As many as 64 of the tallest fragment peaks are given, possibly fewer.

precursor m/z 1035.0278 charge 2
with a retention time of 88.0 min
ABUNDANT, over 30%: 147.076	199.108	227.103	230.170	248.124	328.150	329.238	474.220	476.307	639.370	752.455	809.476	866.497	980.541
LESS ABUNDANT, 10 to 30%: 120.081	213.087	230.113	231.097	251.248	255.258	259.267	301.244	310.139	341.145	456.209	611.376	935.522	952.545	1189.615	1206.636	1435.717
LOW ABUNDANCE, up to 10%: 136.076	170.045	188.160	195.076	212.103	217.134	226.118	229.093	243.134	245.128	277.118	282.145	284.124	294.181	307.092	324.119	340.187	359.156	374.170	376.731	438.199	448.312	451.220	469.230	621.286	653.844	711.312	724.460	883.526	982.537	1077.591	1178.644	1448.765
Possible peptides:
- [+229.1629]-VFYLGGNPEIEFPETQ - 99%
Modifications: a TMT 6/10/11-plex tag on the N-terminus | Formula: C94[13C]4H142N19[15N]O29 | Cleavages seen: 13 of 15 | Order not shown by the fragments: I10-E11, P13-E14
Annotated peaks:
- 120.081: imm(F)
- 136.076: imm(Y)
- 147.076: y1
- 199.108: internal-PE-28
- 212.103: internal-NP
- 217.134: internal-FP-28
- 227.103: internal-PE
- 229.093: internal-GGN
- 230.113: y2-18
- 230.170: cleaved tag
- 231.097: y2-17
- 243.134: internal-EI
- 245.128: internal-FP
- 248.124: y2
- 277.118: internal-EF
- 301.244: a1
- 310.139: internal-PET-18
- 328.150: internal-PET
- 329.238: b1
- 340.187: internal-PEI
- 341.145: internal-NPE
- 359.156: y3-18
- 374.170: internal-EFP
- 448.312: a2
- 456.209: y4-18
- 469.230: internal-PEIE
- 474.220: y4
- 476.307: b2
- 611.376: a3
- 621.286: y5
- 639.370: b3
- 724.460: a4
- 752.455: b4
- 809.476: b5
- 866.497: b6
- 952.545: a7
- 980.541: b7
- 1077.591: b8
- 1178.644: a9
- 1189.615: b9-17
- 1206.636: b9
- 1448.765: b11

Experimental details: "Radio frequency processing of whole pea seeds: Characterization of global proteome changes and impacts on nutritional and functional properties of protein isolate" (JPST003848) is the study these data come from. Organism(s): Lathyrus oleraceus subsp. oleraceus. Sample conditions: material: seed protein isolate. Peptides were produced with trypsin as the protease. Note that the instrument was Q Exactive.